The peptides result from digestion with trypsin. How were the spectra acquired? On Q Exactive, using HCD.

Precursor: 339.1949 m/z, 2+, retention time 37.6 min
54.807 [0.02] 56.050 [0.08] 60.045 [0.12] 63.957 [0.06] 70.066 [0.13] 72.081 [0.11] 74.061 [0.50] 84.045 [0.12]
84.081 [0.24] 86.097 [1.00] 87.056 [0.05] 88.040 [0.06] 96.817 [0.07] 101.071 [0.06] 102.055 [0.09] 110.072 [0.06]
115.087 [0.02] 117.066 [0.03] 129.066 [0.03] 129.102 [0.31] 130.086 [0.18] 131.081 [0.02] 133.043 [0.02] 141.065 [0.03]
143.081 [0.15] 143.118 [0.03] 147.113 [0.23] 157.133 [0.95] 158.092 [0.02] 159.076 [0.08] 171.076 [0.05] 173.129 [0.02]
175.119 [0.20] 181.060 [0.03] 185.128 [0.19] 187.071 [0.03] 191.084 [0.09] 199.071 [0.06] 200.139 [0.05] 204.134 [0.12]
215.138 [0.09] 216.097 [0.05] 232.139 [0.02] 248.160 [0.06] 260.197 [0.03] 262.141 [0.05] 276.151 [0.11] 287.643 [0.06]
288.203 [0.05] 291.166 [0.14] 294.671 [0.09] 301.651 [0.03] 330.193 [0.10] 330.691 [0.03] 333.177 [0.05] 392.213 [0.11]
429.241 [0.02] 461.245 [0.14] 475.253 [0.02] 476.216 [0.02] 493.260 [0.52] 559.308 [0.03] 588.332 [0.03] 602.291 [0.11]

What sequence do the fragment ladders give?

The precursor appears at m/z 339.1949 with charge 2+; its neutral mass is 676.375 Da.

The y ions, taken from the C-terminus, build up from water plus a proton (19.018):
y1 147.113: +128.095 = K
y2 204.134: +57.021 = G
y3 291.166: +87.032 = S
y4 392.213: +101.047 = T
y5 493.260: +101.047 = T
Last y -> MH+ (whole peptide): 184.12 = a gap (could be A + L/I, in either order)

Combined: <184.12>TTSGK. These steps give only the mass of each gap.

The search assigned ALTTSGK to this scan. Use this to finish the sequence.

AL accounts for the 184.12 gap (calc. 184.121).
The peptide's calculated mass is 676.376 Da.

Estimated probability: 99%
Peaks accounted for: [(60.045, "Imm-S"), (74.061, "Imm-T"), (84.081, "Imm-K-NH3"), (86.097, "Imm-L/I"), (129.102, "y1-H2O"), (130.086, "y1-NH3"), (147.113, "y1"), (157.133, "a2"), (185.128, "b2"), (204.134, "y2"), (215.138, "internal LT"), (291.166, "y3"), (294.671, "y6-H2O^2+"), (330.193, "p-H2O^2+"), (392.213, "y4"), (475.253, "y5-H2O"), (493.260, "y5"), (588.332, "y6-H2O")]